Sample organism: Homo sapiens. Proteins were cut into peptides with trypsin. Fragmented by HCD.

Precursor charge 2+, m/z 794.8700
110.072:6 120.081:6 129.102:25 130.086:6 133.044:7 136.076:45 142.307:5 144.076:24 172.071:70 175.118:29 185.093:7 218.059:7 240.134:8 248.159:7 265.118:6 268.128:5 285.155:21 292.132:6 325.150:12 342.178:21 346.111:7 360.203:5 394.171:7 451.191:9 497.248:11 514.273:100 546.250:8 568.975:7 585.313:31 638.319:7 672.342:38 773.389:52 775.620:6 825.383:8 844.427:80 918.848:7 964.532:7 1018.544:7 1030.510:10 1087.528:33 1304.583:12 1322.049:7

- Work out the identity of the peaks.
  175.118 y1 +R | 360.203 y3 +NA | 514.273 y5 +PG | 585.313 y6 +A | 672.342 y7 +S | 773.389 y8 +T | 844.427 y9 +A | 1030.510 y10 +W | 1087.528 y11 +G | 1304.583 y13 +GC[Carbamidomethyl] | 172.071 b1 +[Carbamyl]-Q | 285.155 b2 +L | 342.178 b3 +G | 497.248 y5-NH3 | 268.128 b2-NH3 | 325.150 b3-NH3 | 144.076 a1 | 218.059 internal GC[Carbamidomethyl] | 133.044 imm(C(cam))

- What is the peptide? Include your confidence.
  [Carbamyl]-QLGC[Carbamidomethyl]GWATSAPGNAR
Confidence in the match: 99%

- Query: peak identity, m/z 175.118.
  Identity of m/z 175.118: y1 - the last residue (R), charge 1+.

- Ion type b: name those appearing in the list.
  b1, b2 and b3.